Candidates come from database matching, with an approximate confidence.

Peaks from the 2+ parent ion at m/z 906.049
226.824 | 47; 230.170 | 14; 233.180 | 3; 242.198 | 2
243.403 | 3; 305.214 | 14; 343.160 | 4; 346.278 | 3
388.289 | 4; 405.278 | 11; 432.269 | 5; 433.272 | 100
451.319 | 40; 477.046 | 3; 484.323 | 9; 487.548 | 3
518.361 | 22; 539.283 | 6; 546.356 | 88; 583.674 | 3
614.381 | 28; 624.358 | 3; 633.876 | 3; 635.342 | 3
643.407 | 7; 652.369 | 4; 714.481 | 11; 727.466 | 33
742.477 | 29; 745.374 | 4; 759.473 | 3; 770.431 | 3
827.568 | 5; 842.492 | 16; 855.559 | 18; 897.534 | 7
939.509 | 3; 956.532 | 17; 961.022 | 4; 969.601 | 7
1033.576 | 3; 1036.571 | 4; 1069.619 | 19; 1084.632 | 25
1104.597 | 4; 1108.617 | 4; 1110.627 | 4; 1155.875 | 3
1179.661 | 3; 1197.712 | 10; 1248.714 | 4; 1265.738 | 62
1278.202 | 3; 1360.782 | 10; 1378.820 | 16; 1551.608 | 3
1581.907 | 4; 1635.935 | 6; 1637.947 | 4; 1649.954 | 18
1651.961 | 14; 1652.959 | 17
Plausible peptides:
- [+304.2071]-QLPVLNDLYK[+304.2071] (99%)
Molecular formula: C72[13C]14H141N15[15N]4O22 | Theoretical neutral mass: 1810.0850 Da | Cleavages seen: 9 of 9 | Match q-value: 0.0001 | Source protein: Penicillin-binding protein (Bd2460, Q6MKD9) | Protein's organism: Bdellovibrio bacteriovorus | Residues whose order the peaks leave open: none
Fragment assignments: 433.272 b1; 546.356 b2; 1265.738 y8; 451.319 y1; 727.466 y3; 742.477 b4; 614.381 y2; 1084.632 b7; 518.361 a2; 1069.619 y6; 855.559 b5; 956.532 y5; 1378.820 y9; 842.492 y4; 305.214 intact tag; 714.481 a4; 405.278 a1; 1360.782 b9; 1197.712 b8; 897.534 precursor-NH3++; 643.407 b3; 969.601 b6; 539.283 internal PVLND; 827.568 a5; 1248.714 y8-NH3; 343.160 internal LND; 652.369 internal PVLNDL; 939.509 y5-NH3

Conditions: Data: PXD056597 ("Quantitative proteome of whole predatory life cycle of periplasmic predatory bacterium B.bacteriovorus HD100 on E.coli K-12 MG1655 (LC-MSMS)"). Biological source: Bdellovibrio bacteriovorus HD100. The sample: strain: HD100 and K-12 MG1655; material: cell pellet; genotype: wild type; medium: Ca/HEPES buffer. The peptides result from digestion with trypsin. Acquired on Orbitrap Fusion Lumos.